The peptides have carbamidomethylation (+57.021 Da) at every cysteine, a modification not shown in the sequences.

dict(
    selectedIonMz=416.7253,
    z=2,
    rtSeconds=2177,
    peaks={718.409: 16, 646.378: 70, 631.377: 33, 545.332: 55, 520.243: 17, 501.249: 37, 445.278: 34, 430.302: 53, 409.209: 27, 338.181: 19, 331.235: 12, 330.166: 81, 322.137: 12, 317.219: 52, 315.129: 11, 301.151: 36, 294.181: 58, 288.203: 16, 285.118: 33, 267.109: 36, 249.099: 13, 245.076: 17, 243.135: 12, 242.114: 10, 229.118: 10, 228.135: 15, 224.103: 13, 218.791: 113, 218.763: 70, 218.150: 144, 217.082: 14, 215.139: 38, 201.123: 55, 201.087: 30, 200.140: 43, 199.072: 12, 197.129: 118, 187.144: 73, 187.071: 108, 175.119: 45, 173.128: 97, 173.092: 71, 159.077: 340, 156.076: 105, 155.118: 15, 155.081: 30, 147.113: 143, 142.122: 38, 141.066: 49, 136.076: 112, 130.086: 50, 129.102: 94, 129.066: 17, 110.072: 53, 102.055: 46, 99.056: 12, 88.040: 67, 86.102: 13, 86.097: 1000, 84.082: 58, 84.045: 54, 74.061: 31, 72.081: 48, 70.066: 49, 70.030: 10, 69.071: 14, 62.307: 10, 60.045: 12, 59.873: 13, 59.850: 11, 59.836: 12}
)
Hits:
#1 DATDLVAK [high]
Formula: C35H61N9O14
Monoisotopic mass: 831.4338 Da
Mass error: +2.7 ppm
Bonds covered: 6 of 7
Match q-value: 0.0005
Protein's organism: Drosophila melanogaster
Precursor neutral mass: 831.436 Da
Residues the ladder does not order: D1-A2
Labelled peaks: 147.113 is y1 +K, 218.150 is y2 +A, 317.219 is y3 +V, 430.302 is y4 +L, 545.332 is y5 +D, 646.378 is y6 +T, 187.071 is b2 +DA, 129.102 is y1-H2O, 130.086 is y1-NH3, 200.140 is y2-H2O, 201.123 is y2-NH3, 88.040 is a1, 159.077 is a2, 155.081 is internal AT-H2O, 173.092 is internal AT, 199.072 is internal TD-H2O, 217.082 is internal TD, 229.118 is internal DL, 330.166 is internal TDL, 72.081 is Imm-V, 74.061 is Imm-T, 84.082 is Imm-K-NH3, 86.097 is Imm-L/I
Probably co-isolated: LSSVNLAK, charge 2, m/z 416.25; its peaks: 331.235 is y3, 445.278 is y4, 631.377 is y6, 718.409 is y7

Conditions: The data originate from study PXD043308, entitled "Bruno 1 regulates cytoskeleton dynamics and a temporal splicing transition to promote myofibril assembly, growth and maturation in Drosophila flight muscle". Derived from Drosophila melanogaster. Conditions of this sample: material: flight muscle. The proteins underwent trypsin digestion. Data were collected with HCD fragmentation on Q Exactive HF.